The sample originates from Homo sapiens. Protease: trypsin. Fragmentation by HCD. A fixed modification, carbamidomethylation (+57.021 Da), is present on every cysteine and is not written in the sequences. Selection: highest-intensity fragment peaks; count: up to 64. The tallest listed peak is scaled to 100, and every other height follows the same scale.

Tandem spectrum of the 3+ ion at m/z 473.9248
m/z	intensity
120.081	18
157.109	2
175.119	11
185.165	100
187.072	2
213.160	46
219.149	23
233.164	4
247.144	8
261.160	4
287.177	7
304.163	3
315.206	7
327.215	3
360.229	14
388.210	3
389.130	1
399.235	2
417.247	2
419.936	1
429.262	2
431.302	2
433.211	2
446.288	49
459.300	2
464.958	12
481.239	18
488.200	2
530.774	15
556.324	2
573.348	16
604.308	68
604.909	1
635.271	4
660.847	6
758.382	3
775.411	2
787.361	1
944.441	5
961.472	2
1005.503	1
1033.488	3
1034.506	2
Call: VLFVGESDIRER - confident, 99%
Formula: C62H102N18O20
Calculated monoisotopic mass: 1418.7518 Da
Precursor error: +0.6 ppm
Explained intensity: 81%
Cleavages seen: 8 of 11
From protein: HCLS1-binding protein 3 (HS1BP3, Q53T59)
Taxon: Homo sapiens
Precursor neutral mass: 1418.753 Da
Peaks accounted for: 120.081 = imm(F), 157.109 = y(1)-18, 175.119 = y(1), 185.165 = a(2), 187.072 = int. GE, 213.160 = b(2), 219.149 = int. FV-28, 233.164 = int. LF-28, 247.144 = int. FV, 261.160 = int. LF, 287.177 = y(4)(2+), 304.163 = y(2), 360.229 = b(3), 388.210 = y(6)(2+), 389.130 = int. GESD, 399.235 = int. IRE, 431.302 = a(4), 433.211 = int. FVGE, 459.300 = b(4), 481.239 = y(8)(2+), 530.774 = y(9)(2+), 556.324 = y(4)-17, 573.348 = y(4), 604.308 = y(10)(2+), 660.847 = y(11)(2+), 758.382 = y(6)-17, 775.411 = y(6), 944.441 = y(8)-17, 961.472 = y(8)